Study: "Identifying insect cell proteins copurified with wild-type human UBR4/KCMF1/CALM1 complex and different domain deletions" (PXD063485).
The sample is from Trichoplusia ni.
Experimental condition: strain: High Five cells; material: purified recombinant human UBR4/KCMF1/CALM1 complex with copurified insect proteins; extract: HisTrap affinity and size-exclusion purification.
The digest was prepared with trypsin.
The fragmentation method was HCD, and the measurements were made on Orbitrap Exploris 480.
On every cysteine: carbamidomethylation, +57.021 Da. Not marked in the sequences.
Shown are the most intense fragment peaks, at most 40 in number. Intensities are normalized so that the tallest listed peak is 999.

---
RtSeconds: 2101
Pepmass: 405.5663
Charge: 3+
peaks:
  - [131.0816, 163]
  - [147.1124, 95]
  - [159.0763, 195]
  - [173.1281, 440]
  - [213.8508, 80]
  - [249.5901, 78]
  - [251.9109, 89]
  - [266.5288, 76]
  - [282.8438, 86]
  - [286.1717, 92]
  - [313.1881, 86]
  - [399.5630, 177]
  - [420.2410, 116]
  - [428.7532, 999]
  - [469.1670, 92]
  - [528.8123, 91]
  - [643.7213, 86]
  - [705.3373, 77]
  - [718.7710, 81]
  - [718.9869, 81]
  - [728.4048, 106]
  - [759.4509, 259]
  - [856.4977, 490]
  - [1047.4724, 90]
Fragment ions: y7++ = 428.7532; y7 = 856.4977; y6 = 759.4509; b2 = 159.0763; p-H2O+++ = 399.5630; y2++ = 131.0816; y7-NH3++ = 420.2410; y1 = 147.1124; y9++ = 528.8123
Sequence: GTSLPTQRLNK
ID confidence: firm
Mods: none; Calculated monoisotopic mass: 1213.6779 Da; Mass error: -0.7 ppm; Intensity explained: 61%; Bond coverage: 5 of 10; Residues whose order the peaks leave open: G1-T2, S3-L4, T6-L9